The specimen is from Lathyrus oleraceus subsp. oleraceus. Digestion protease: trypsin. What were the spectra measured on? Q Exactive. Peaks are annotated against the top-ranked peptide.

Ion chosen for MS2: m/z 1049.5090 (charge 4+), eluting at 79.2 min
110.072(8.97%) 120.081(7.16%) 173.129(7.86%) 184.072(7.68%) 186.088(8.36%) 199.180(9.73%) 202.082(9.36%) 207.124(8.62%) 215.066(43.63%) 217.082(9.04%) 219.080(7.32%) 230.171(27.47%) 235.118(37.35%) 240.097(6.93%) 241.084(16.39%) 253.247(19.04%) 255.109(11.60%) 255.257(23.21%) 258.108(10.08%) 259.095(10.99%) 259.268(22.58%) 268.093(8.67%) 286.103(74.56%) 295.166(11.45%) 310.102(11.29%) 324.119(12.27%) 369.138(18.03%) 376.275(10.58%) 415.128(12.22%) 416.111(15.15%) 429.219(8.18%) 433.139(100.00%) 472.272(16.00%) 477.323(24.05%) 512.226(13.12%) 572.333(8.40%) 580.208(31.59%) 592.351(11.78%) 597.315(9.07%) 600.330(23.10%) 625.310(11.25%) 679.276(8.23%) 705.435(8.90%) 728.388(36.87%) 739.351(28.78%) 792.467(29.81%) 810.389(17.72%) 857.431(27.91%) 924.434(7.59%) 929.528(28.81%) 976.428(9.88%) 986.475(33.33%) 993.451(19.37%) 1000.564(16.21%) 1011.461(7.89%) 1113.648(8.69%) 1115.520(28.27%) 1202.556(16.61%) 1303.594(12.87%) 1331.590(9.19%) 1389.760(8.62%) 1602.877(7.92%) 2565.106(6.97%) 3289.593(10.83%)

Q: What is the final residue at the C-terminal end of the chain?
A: Lysine, i.e. K.

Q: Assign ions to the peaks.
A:
110.072: imm(H)
120.081: imm(F)
230.171: whole tag
376.275: y1
472.272: b3
477.323: y2
572.333: a4
592.351: y3
600.330: b4
705.435: y4
728.388: b5
792.467: y5
857.431: b6
929.528: y6
986.475: b7
1000.564: y7
1113.648: y8
1115.520: b8
1202.556: b9
1303.594: a10
1331.590: b10
1389.760: y10
1602.877: y12

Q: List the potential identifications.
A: (+229.16)-GGQQQEEESEEQNEGNSVLSGFNVEFLAHSLN(+0.98)TK(+229.16)
Estimated confidence: 99%
Close rivals: n/a

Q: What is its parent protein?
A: Legumin (Minor small) (legS, O24294, Pisum sativum), residues 215 to 248 (other genes whose proteins hold it: 1).